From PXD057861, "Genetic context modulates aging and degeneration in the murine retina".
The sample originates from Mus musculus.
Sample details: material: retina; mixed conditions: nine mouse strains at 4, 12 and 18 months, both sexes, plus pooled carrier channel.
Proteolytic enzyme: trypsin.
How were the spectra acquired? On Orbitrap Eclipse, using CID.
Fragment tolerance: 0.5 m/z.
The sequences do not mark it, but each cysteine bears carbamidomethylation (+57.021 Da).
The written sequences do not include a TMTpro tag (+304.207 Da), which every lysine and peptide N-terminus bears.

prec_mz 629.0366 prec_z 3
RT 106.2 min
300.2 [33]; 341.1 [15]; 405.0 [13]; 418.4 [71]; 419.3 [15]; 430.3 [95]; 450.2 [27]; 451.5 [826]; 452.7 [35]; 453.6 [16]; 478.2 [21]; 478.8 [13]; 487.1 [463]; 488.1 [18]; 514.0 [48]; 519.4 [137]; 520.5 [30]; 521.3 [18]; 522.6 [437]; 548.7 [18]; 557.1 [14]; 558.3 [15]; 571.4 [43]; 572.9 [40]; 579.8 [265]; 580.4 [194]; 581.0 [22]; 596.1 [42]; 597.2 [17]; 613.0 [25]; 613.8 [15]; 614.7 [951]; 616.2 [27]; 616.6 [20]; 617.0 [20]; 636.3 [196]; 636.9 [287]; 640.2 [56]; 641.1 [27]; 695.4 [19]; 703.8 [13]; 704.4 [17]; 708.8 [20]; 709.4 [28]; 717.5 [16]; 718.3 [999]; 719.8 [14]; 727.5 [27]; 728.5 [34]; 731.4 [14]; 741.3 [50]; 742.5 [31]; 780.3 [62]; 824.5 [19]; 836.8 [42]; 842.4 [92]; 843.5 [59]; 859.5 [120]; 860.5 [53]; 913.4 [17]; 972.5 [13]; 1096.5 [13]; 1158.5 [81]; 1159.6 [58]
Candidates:
* ITPDQLADLYK | 0.99
Chemical formula: C74[13C]14H143N15[15N]4O25 | Error: +1.4 ppm | Backbone bonds with an ion: 8 of 10 | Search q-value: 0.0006 | Neutral mass: 1884.088 Da | Order not shown by the fragments: P3-Q5
Labelled peaks:
300.2 [33] (none); 341.1 [15] (none); 405.0 [13] (none); 418.4 [71] (b1); 419.3 [15] (b1 isotope); 430.3 [95] (b5^2+); 450.2 [27] (none); 451.5 [826] (y1); 452.7 [35] (none); 453.6 [16] (none); 478.2 [21] (none); 478.8 [13] (none); 487.1 [463] (b6^2+); 488.1 [18] (none); 514.0 [48] (none); 519.4 [137] (b2); 520.5 [30] (b2 isotope); 521.3 [18] (none); 522.6 [437] (b7^2+); 548.7 [18] (none); 557.1 [14] (none); 558.3 [15] (none); 571.4 [43] (none); 572.9 [40] (none); 579.8 [265] (b8^2+); 580.4 [194] (none); 581.0 [22] (none); 596.1 [42] (none); 597.2 [17] (none); 613.0 [25] (none); 613.8 [15] (none); 614.7 [951] (y2); 616.2 [27] (none); 616.6 [20] (none); 617.0 [20] (none); 636.3 [196] (b9^2+); 636.9 [287] (none); 640.2 [56] (none); 641.1 [27] (none); 695.4 [19] (none); 703.8 [13] (none); 704.4 [17] (none); 708.8 [20] (none); 709.4 [28] (none); 717.5 [16] (none); 718.3 [999] (b10^2+); 719.8 [14] (none); 727.5 [27] (y3); 728.5 [34] (none); 731.4 [14] (none); 741.3 [50] (none); 742.5 [31] (none); 780.3 [62] (none); 824.5 [19] (none); 836.8 [42] (none); 842.4 [92] (y4); 843.5 [59] (y4 isotope); 859.5 [120] (b5); 860.5 [53] (b5 isotope); 913.4 [17] (none); 972.5 [13] (none); 1096.5 [13] (none); 1158.5 [81] (b8); 1159.6 [58] (b8 isotope)